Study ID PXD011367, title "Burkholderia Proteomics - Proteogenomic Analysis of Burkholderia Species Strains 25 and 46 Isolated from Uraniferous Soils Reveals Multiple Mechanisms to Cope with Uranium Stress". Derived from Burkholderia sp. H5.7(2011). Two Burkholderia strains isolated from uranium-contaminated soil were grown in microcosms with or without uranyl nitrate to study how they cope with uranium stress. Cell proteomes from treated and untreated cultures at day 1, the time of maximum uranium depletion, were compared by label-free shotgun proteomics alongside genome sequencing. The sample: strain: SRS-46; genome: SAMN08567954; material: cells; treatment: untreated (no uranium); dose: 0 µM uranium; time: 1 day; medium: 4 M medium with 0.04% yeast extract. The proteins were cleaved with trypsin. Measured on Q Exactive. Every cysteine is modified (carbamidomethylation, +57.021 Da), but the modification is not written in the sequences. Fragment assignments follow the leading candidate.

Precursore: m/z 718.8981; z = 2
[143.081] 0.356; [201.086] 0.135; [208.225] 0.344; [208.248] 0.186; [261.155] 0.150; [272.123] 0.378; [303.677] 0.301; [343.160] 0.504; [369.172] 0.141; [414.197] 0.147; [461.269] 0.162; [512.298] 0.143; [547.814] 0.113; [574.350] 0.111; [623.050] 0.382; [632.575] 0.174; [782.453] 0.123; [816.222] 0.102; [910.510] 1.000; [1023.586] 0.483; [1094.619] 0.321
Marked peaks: [(261.16, "y2 +NK"), (461.27, "y4 +TV"), (574.35, "y5 +I"), (782.45, "y7 +AH"), (910.51, "y9 +GA"), (1023.59, "y10 +L"), (512.30, "y10(2+)"), (1094.62, "y11 +A"), (547.81, "y11(2+)"), (143.08, "b2 +AA"), (272.12, "b3 +E"), (343.16, "b4 +A"), (414.20, "b5 +A"), (201.09, "internal AE")]
Suggested sequence: AAEAALGAAHITVNK
Posterior probability: 99%
Modified residues: none; Molecular formula: C62H105N19O20; Theoretical neutral mass: 1435.7783 Da; Precursor error: +2.3 ppm; Cleavages seen: 9 of 14; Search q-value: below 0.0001; Measured neutral mass: 1435.782 Da